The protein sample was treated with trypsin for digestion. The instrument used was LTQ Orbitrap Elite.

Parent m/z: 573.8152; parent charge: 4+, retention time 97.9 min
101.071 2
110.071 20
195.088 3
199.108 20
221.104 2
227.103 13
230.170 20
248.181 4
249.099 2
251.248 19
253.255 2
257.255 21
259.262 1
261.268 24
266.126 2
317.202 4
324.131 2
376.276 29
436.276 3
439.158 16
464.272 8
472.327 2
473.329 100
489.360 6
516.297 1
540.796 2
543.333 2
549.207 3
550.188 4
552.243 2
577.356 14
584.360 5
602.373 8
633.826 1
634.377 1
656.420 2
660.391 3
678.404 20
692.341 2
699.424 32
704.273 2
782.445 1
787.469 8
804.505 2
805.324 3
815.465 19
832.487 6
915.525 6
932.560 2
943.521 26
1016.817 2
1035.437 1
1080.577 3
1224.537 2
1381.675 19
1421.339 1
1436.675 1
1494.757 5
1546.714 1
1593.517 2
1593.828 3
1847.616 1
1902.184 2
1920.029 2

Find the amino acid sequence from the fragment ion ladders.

The precursor, m/z 573.8152 with charge state 4+, has neutral mass 2291.232 Da.

y ions in order from the C-terminus, measured from water plus a proton (19.018):
y1 376.276: +357.258 = K(+229.16)
y2 473.329: +97.053 = P
y3 602.373: +129.044 = E
y4 699.424: +97.051 = P
Gap from the last y ion to MH+: 1592.81 = residues not identified by this step

b series, read from the N-terminus, beginning at a proton (1.007):
b1 317.202: +316.195 = S with the terminal +229.16
b2 464.272: +147.070 = F
b3 577.356: +113.084 = L/I
b4 678.404: +101.048 = T
b5 815.465: +137.061 = H
b6 943.521: +128.056 = Q
b7 1080.577: +137.056 = H
b? 1381.675: +301.098 = perhaps D + W (order unknown)
b? 1494.757: +113.082 = L/I
b? 1593.828: +99.071 = V

These singly charged ions give only part of the sequence: [TMT6plex]-SFLTHQH<301.098>LVPEPK[TMT6plex]. Mass does not tell L from I, so L stands for either.

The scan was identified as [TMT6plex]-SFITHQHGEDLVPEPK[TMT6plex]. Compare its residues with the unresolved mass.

The gap of 301.098 is GED, calculated 301.091.
Peptide mass: 2291.232 Da (calculated).

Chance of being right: 0.99
Interpreted peaks:
| m/z | ion |
|---|---|
| 101.07 | imm(Q) |
| 110.07 | imm(H) |
| 195.09 | internal HG |
| 199.11 | internal PE-CO |
| 227.10 | internal PE |
| 230.17 | intact tag |
| 266.13 | internal HQ |
| 317.20 | b1 |
| 324.13 | internal HGE |
| 376.28 | y1 |
| 436.28 | a2 |
| 439.16 | internal HGED |
| 464.27 | b2 |
| 473.33 | y2 |
| 540.80 | b7²⁺ |
| 577.36 | b3 |
| 584.36 | y3-H2O |
| 602.37 | y3 |
| 633.83 | b9²⁺ |
| 660.39 | b4-H2O |
| 678.40 | b4 |
| 699.42 | y4 |
| 787.47 | a5 |
| 815.47 | b5 |
| 915.53 | a6 |
| 943.52 | b6 |
| 1080.58 | b7 |
| 1381.68 | b10 |
| 1494.76 | b11 |
| 1593.83 | b12 |